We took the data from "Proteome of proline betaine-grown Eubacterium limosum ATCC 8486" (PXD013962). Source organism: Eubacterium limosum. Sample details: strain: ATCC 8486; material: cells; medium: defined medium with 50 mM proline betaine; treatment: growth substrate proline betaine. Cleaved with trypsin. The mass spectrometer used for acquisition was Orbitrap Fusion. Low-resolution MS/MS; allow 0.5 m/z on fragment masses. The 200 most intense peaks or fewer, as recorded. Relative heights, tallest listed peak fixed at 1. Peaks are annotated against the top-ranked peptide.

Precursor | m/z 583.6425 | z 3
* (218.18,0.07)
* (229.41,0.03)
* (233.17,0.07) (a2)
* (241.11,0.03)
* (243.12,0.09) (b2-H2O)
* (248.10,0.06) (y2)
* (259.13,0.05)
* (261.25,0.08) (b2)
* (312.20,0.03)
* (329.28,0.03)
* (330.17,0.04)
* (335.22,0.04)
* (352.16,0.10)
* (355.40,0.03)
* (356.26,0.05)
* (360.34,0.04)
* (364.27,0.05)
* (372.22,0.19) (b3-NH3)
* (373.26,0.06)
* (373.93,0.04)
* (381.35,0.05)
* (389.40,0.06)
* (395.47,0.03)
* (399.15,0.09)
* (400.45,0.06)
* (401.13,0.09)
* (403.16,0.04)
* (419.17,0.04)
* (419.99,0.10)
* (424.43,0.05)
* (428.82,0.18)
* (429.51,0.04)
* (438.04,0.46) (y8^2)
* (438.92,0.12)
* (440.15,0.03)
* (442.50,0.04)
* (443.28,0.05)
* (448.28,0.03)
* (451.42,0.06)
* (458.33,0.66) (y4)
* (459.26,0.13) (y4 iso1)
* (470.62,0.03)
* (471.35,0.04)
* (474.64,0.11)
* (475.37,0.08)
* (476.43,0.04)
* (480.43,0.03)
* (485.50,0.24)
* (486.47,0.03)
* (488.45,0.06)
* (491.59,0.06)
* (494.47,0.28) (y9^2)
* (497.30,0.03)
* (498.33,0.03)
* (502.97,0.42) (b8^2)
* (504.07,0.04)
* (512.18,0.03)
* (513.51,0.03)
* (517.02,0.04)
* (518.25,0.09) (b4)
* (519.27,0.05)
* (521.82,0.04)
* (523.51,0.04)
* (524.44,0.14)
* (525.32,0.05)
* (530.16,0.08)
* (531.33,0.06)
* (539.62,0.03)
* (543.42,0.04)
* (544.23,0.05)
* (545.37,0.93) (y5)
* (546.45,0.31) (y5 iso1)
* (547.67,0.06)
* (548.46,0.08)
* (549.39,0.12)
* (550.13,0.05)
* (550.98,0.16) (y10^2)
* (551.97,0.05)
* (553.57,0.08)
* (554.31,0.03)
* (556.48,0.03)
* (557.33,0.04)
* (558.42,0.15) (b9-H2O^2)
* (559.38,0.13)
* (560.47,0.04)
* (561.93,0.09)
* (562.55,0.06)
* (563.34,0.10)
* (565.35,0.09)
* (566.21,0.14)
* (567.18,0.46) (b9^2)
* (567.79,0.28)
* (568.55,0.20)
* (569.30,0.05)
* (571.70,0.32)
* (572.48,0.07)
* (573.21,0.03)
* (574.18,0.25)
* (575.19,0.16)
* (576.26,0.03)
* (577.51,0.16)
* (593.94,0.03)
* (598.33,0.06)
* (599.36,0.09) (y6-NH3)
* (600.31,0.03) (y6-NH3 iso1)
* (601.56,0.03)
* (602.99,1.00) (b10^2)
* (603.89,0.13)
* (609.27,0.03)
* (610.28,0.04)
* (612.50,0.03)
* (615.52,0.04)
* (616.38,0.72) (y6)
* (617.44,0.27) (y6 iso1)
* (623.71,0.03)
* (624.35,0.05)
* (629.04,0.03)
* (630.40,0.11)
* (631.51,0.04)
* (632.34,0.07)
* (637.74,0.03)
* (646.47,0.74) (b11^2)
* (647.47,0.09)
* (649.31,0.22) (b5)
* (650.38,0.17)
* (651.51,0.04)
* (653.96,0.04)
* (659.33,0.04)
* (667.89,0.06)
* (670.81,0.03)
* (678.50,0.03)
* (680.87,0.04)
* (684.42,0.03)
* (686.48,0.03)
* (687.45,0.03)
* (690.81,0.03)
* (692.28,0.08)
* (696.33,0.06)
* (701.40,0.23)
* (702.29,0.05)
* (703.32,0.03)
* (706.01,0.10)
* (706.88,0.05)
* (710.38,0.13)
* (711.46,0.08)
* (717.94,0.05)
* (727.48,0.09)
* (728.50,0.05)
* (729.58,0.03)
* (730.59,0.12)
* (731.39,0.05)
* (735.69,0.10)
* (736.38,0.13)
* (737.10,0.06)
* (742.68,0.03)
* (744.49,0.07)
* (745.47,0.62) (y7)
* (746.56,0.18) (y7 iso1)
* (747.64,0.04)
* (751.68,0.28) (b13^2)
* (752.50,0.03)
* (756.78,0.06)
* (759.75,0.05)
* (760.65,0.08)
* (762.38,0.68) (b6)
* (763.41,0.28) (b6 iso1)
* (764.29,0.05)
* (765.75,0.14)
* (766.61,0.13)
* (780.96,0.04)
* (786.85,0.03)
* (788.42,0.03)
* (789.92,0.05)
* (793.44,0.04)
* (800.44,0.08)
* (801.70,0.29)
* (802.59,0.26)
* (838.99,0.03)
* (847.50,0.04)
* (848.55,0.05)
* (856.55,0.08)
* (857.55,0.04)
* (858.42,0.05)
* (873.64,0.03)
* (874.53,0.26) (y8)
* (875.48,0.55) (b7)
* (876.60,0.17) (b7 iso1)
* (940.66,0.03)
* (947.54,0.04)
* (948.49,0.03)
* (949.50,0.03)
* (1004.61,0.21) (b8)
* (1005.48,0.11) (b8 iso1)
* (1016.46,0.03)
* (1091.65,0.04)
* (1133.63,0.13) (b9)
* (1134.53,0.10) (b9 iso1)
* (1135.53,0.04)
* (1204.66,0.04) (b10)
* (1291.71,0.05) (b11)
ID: FIQEMLLEEASPITK, probability 99%
Modifications: none | Calculated mass: 1747.9066 Da | Mass error: -0.5 ppm | Intensity explained: 50% | Order taken from the database: F1-I2, Q3-E4, P12-I13, T14-K15